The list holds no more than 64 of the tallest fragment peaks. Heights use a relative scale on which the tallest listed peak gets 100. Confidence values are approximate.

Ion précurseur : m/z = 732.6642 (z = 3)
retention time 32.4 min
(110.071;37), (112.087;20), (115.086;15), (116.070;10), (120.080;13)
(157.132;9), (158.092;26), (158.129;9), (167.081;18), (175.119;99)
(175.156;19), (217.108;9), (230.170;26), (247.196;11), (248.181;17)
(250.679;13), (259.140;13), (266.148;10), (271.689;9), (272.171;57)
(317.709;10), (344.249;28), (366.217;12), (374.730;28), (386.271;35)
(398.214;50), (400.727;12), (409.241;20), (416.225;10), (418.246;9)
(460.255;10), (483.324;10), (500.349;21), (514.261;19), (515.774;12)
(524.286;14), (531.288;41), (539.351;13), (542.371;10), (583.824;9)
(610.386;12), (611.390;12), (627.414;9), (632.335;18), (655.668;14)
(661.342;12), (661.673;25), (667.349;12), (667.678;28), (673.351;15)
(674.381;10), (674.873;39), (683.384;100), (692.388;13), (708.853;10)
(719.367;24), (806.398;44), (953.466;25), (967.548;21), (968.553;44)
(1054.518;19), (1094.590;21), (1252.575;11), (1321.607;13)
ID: [TMT6plex]-RRHS[Phospho]SET[Phospho]FSSTPSATR (0.65); or [TMT6plex]-RRHS[Phospho]S[Phospho]ETFSSTPSATR (0.35)
Same sequence; the site is what is uncertain.
Protein match: Insulin receptor substrate 1 (IRS1, P35568); Location: 1097-1112; Precursor neutral mass: 2194.971 Da
Marked peaks under the best match:
(110.071;37) imm. H, (112.087;20) imm. R-NH3, (115.086;15) n/a, (116.070;10) n/a, (120.080;13) imm. F
(157.132;9) n/a, (158.092;26) y1-NH3, (158.129;9) n/a, (167.081;18) n/a, (175.119;99) y1
(175.156;19) n/a, (217.108;9) n/a, (230.170;26) whole tag, (247.196;11) n/a, (248.181;17) n/a
(250.679;13) n/a, (259.140;13) y2-NH3, (266.148;10) y5^2, (271.689;9) b2^2, (272.171;57) n/a
(317.709;10) n/a, (344.249;28) n/a, (366.217;12) n/a, (374.730;28) b4-H3PO4^2, (386.271;35) b1
(398.214;50) n/a, (400.727;12) n/a, (409.241;20) n/a, (416.225;10) y4-H2O, (418.246;9) b5-H3PO4^2
(460.255;10) n/a, (483.324;10) n/a, (500.349;21) n/a, (514.261;19) y5-NH3, (515.774;12) n/a
(524.286;14) n/a, (531.288;41) y5, (539.351;13) n/a, (542.371;10) b2, (583.824;9) n/a
(610.386;12) n/a, (611.390;12) n/a, (627.414;9) n/a, (632.335;18) y6, (655.668;14) n/a
(661.342;12) n/a, (661.673;25) n/a, (667.349;12) n/a, (667.678;28) n/a, (673.351;15) n/a
(674.381;10) n/a, (674.873;39) n/a, (683.384;100) n/a, (692.388;13) n/a, (708.853;10) n/a
(719.367;24) y7, (806.398;44) y8, (953.466;25) y9, (967.548;21) n/a, (968.553;44) n/a
(1054.518;19) n/a, (1094.590;21) n/a, (1252.575;11) y12-H3PO4, (1321.607;13) n/a

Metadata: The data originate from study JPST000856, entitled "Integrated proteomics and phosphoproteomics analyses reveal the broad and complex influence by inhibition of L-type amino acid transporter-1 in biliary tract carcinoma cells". The sample material stems from Homo sapiens. Proteins were proteolysed with trypsin. The mass spectrometer used for acquisition was Q Exactive.